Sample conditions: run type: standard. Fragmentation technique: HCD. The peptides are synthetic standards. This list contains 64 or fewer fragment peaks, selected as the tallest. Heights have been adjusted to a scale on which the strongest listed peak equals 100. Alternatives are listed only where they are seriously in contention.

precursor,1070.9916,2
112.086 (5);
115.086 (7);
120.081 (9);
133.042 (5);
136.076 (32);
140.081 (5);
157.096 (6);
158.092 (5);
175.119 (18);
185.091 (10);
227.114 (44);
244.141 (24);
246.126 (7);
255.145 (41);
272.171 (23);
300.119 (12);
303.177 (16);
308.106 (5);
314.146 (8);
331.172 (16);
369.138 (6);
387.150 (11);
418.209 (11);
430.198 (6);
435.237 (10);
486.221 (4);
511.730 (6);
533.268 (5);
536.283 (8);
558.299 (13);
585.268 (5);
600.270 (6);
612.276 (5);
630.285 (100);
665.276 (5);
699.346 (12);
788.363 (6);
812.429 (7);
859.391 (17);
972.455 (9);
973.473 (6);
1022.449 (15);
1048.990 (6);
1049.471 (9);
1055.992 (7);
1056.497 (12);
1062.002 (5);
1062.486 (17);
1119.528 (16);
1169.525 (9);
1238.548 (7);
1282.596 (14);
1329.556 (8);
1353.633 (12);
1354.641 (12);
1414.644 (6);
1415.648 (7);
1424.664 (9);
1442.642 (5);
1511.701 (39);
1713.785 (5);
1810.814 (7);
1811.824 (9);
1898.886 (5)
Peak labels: 175.12 -> y1, 272.17 -> y2, 435.24 -> y3, 536.28 -> y4, 699.35 -> y5, 812.43 -> y6, 972.46 -> y7, 1119.53 -> y8, 1282.60 -> y9, 1353.63 -> y10, 1424.66 -> y11, 1511.70 -> y12, 1810.81 -> y15, 244.14 -> b2, 331.17 -> b3, 630.29 -> b6, 788.36 -> b8, 859.39 -> b9, 430.20 -> b9++, 1022.45 -> b10, 511.73 -> b10++, 1169.53 -> b11, 585.27 -> b11++, 1329.56 -> b12, 665.28 -> b12++, 1442.64 -> b13, 158.09 -> y1-NH3, 255.15 -> y2-NH3, 418.21 -> y3-NH3, 227.11 -> b2-NH3, 314.15 -> b3-NH3, 612.28 -> b6-H2O, 303.18 -> a3, 1414.64 -> a13, 1062.49 -> prec-NH3++, 157.10 -> int. SP-CO, 185.09 -> int. SP, 300.12 -> int. PSD, 308.11 -> int. FC[Carbamidomethyl], 387.15 -> int. SPSD, 112.09 -> immonium R-NH3, 120.08 -> immonium F, 133.04 -> immonium C(cam), 136.08 -> immonium Y, 1354.64 -> y10 isotope, 1415.65 -> a13 isotope, 1811.82 -> y15 isotope
Best hit: SRSPSDSAAYFC[Carbamidomethyl]IYTYPR
Match confidence: secure
Not ruled out: none
Share of listed intensity explained: 86%
Cleavages seen: 14 of 17
Observed mass: 2139.969 Da
Order not shown by the fragments: S1-R2, P4-D6